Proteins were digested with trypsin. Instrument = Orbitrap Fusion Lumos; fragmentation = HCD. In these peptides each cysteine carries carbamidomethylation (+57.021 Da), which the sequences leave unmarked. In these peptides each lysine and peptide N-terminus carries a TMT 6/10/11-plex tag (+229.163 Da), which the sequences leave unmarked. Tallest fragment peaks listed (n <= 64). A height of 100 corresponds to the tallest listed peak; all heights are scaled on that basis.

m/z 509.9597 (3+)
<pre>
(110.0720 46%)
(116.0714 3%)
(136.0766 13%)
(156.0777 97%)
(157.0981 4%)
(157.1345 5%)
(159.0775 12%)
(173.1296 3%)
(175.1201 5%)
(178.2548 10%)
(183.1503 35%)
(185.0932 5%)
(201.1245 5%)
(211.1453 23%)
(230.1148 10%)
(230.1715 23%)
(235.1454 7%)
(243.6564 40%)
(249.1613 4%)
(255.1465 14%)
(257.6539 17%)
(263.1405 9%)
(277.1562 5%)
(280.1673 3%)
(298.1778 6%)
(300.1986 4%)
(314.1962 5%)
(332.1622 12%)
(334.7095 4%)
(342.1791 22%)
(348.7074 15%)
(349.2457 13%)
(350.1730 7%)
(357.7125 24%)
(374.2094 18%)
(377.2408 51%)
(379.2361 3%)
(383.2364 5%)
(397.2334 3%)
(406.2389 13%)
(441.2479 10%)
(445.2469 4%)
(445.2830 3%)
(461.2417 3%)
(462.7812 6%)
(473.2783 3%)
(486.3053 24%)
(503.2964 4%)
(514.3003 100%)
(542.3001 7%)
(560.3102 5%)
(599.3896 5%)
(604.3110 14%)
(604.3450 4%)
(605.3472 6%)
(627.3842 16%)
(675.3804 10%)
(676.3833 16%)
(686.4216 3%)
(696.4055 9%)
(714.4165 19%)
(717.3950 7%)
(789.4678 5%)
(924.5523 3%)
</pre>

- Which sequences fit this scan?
  FHLSPLYVSVH
Conf.: confident, 99%
Other candidates: none close

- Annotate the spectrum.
  514.30  b2
156.08  y1
377.24  b1
110.07  imm(H)
183.15  PL-CO internal
357.71  b4++
486.31  a2
230.17  cleaved tag
211.15  PL internal
342.18  y3
714.42  b4
374.21  PLY internal
257.65  b2++
627.38  b3
348.71  b4-H2O++
604.31  y5
255.15  y2
406.24  b5++
136.08  imm(Y)
349.25  a1
332.16  YVS-H2O internal
441.25  y4
696.41  b4-H2O
263.14  YV internal
235.15  YV-CO internal
350.17  YVS internal
717.40  y6
462.78  b6++
298.18  LSP internal
185.09  SP internal
560.31  PLYVS internal
277.16  LY internal
599.39  a3
314.20  b3++
201.12  LS internal
157.10  SP-CO internal
249.16  LY-CO internal
280.17  LSP-H2O internal
924.55  b6
473.28  PLYV internal
686.42  a4
397.23  b5-H2O++
461.24  SPLY internal
173.13  LS-CO internal